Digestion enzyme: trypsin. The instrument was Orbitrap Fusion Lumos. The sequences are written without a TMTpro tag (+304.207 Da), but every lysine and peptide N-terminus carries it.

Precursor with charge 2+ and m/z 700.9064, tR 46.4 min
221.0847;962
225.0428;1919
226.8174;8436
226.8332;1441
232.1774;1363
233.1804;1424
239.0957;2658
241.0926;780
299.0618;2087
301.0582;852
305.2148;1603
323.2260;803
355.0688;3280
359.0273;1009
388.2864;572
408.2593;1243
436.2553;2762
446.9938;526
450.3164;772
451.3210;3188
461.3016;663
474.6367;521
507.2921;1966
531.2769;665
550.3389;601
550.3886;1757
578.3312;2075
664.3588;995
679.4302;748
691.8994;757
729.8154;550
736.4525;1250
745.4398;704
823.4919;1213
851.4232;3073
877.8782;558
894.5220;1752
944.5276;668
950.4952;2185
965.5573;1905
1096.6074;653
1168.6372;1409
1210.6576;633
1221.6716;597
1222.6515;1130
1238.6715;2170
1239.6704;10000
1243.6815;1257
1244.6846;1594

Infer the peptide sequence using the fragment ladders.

The precursor ion at m/z 700.9064 carries charge 2+, so its neutral mass is 1399.798 Da.

Reading the y ions from the C-terminus, with water plus a proton (19.018) as the start:
y1 451.3210: +432.3032 = K(+304.21)
y2 550.3886: +99.0676 = V
y3 679.4302: +129.0416 = E
y4 736.4525: +57.0223 = G
y5 823.4919: +87.0394 = S
y6 894.5220: +71.0301 = A
y7 965.5573: +71.0353 = A
Intact peptide (MH+) less the final y ion: 435.25 = M with the terminal +304.21

From a start of one proton (1.007), the b ions read from the N-terminal end:
b1 436.2553: +435.2480 = M with the terminal +304.21
b2 507.2921: +71.0368 = A
b3 578.3312: +71.0391 = A
b ion 851.4232: +273.0920 = perhaps S + W (order unknown)
b ion 950.4952: +99.0720 = V
Remaining mass between the last b ion and MH+ - H2O: 432.30 = K(+304.21)

Match = MAASGEVK, mass (calc.) = 1399.799 Da.

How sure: very strong, 99%
Fragment annotation:
ion	m/z
y1	451.3210
b6	851.4232
b1	436.2553
b7	950.4952
b3	578.3312
b2	507.2921
y7	965.5573
y2	550.3886
y6	894.5220
whole tag	305.2148
y4	736.4525
a1	408.2593
y5	823.4919
precursor-18^2	691.8994
y3	679.4302
a3	550.3389